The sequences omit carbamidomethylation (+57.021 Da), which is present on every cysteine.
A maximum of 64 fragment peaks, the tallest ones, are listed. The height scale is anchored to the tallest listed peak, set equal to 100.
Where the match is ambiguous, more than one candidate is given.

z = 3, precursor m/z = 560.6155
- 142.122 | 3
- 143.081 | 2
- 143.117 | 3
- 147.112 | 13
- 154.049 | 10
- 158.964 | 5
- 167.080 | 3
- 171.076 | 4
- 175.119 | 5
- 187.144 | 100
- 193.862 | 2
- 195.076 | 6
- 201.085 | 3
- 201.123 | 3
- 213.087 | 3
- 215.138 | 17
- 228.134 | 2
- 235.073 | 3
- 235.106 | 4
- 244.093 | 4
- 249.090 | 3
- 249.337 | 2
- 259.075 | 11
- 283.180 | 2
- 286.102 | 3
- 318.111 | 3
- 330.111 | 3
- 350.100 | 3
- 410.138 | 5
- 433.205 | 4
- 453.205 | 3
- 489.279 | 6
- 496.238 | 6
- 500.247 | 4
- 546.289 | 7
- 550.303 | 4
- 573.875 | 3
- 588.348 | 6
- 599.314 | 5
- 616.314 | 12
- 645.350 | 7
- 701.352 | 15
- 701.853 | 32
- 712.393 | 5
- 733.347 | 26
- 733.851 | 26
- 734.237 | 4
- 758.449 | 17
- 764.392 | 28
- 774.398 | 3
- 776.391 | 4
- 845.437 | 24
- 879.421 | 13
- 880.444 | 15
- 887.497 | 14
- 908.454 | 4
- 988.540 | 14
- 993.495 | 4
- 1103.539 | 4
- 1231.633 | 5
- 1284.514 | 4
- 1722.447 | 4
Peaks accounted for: y1 +K 147.112 | y4 +RGE 489.279 | y5 +V 588.348 | y7 +GL 758.449 | y8 +E 887.497 | y9 +T 988.540 | y11 +DQ 1231.633 | y11(2+) 616.314 | y13(2+) +SM[Oxidation] 733.347 | b2 +TI 215.138 | y13-CH4SO(2+) 701.352 | a2 187.144 | int. IS 201.123 | int. SM[Oxidation] 235.073 | int. DQ 244.093 | int. SM[Oxidation]D 350.100 | y13(2+) 13C 733.851
Shortlist:
1) TISM[Oxidation]DQTEGLVRGEK, probability 0.99
Precursor error: +3.0 ppm; Cleavages seen: 8 of 14; Protein match: ATP synthase subunit beta (atpD, Q6MGM7); Precursor neutral mass: 1678.825 Da; Order not shown by the fragments: T1-I2, S3-M4, D5-Q6, G9-L10, R12-E14

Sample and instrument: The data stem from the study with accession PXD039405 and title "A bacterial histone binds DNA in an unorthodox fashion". The protease here was trypsin. The data were collected using HCD fragmentation.